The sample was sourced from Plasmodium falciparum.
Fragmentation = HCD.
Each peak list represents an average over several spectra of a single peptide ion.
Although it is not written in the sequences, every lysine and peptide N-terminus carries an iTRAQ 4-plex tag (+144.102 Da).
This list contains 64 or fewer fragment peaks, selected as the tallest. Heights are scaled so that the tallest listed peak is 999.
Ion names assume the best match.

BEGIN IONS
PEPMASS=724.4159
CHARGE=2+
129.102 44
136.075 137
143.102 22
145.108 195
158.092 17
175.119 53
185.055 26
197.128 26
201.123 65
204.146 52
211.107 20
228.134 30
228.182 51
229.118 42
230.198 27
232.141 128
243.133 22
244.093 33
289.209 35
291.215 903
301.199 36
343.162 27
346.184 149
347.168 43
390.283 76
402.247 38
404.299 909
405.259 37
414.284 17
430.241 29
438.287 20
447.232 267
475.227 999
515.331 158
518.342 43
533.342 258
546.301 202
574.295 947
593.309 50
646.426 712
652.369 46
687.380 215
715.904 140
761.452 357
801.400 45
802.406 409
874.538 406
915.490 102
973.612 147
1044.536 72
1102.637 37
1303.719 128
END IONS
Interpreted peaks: 291.22 y1 | 404.30 y2 | 533.34 y3 | 646.43 y4 | 761.45 y5 | 874.54 y6 | 973.61 y7 | 232.14 b1 | 346.18 b2 | 475.23 b3 | 574.30 b4 | 687.38 b5 | 802.41 b6 | 915.49 b7 | 1044.54 b8 | 515.33 y3-H2O | 204.15 a1 | 447.23 a3 | 546.30 a4 | 715.90 p-NH3²⁺ | 201.12 int(EV-CO) | 211.11 int(EV-H2O) | 229.12 int(EV) | 243.13 int(LE) | 244.09 int(NE) | 343.16 int(NEV) | 145.11 cleaved tag
Matches:
1) SNEVIDLELK	99%
Modifications: only the fixed ones
Calculated mass: 1446.8173 Da
Cleavages seen: 9 of 9
Source protein: Putative metal ion transporter ZIPCO (ZIPCO, Q8IJI1)
Taxon: Plasmodium falciparum